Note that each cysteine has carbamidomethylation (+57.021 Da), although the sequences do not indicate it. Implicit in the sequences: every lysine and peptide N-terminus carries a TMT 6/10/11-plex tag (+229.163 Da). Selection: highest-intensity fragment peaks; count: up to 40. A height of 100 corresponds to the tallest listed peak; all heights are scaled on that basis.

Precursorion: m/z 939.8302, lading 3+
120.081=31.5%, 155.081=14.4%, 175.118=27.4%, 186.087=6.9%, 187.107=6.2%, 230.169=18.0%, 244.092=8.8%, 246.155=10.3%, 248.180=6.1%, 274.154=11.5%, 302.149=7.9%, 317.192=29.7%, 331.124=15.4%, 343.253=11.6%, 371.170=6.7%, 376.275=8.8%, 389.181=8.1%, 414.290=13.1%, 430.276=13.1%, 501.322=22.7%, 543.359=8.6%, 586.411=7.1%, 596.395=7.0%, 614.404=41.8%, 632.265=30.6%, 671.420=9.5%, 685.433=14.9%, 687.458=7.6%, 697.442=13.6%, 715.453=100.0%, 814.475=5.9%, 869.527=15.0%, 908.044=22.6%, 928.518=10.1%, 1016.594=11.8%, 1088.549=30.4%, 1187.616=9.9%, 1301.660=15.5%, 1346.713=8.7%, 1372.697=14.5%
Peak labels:
120.081  F immonium
155.081  int. PG
175.118  y1
186.087  int. AN
230.169  cleaved tag
244.092  int. NE
246.155  y2
302.149  int. PGF
317.192  y3
331.124  int. SGAD
343.253  b1
389.181  int. PGFS
414.290  b2
430.276  y4
501.322  b3
543.359  y5
586.411  a4
596.395  b4-H2O
614.404  b4
685.433  y7
687.458  a5
697.442  b5-H2O
715.453  b5
814.475  y8
869.527  b7
928.518  y9
1016.594  b8
1088.549  y10
1187.616  y11
1301.660  y12
1346.713  b12
1372.697  y13
Peptide: LASLTPGFSGADVANVCNEAALIAAR
Chance of being right: 99%
Mods: only the fixed ones
Elemental formula: C119[13C]4H202N33[15N]O39S
Matched intensity: 85%
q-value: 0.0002
Protein: Mitochondrial inner membrane m-AAA protease component AFG3L2 (Afg3l2, Q8JZQ2)
Observed mass: 2816.469 Da
Stretches of unproven order: P6-G7, S9-D12

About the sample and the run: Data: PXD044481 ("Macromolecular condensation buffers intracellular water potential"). In terms of species, the sample is from Mus musculus. Recorded for this sample: material: primary lung fibroblasts; tmt channels: control, hypoosmotic, hyperosmotic, low temperature, high temperature (duplicates) mixed in one run. Digest: trypsin. Acquisition details: instrument Q Exactive, fragmentation HCD.